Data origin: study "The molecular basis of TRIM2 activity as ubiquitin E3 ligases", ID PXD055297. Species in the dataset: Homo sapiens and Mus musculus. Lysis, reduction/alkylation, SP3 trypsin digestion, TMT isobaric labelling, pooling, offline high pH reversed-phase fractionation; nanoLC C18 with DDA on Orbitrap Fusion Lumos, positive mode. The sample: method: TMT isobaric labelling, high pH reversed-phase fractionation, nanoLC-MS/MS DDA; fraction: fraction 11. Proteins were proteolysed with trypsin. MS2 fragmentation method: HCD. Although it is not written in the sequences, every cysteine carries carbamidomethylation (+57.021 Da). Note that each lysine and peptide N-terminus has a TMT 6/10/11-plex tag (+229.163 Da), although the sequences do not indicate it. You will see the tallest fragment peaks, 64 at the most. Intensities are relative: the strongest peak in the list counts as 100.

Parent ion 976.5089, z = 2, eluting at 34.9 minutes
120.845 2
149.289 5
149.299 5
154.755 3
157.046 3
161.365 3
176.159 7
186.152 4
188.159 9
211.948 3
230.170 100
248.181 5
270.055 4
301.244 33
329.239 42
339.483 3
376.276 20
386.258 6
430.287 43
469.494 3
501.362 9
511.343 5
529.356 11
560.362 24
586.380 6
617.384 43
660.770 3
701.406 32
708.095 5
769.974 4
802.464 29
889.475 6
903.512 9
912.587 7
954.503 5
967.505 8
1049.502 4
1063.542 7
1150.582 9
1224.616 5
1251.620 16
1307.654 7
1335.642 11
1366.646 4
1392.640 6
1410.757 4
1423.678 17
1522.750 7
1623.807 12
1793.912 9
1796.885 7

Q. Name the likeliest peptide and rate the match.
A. VTVGDTSCTGQGPSK [firm, 99%]

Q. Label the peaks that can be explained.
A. 230.17 is cleaved tag; 617.38 is y4+; 430.29 is b2+; 329.24 is b1+; 301.24 is a1+; 701.41 is b5+; 560.36 is y3+; 376.28 is y1+; 1423.68 is y12+; 1251.62 is y10+; 529.36 is b3+; 1335.64 is b11+; 501.36 is a3+; 903.51 is y7+; 967.51 is precursor-H2O++; 1307.65 is a11+; 1063.54 is y8+; 1522.75 is y13+; 586.38 is b4+; 889.48 is b7+; 511.34 is b3-H2O+; 1366.65 is y11+

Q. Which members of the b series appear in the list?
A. b1, b2, b3, b4, b5, b7 and b11.

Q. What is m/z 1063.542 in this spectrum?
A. You are looking at y8+ at m/z 1063.542, which corresponds to the last 8 residues (CTGQGPSK), charge 1+.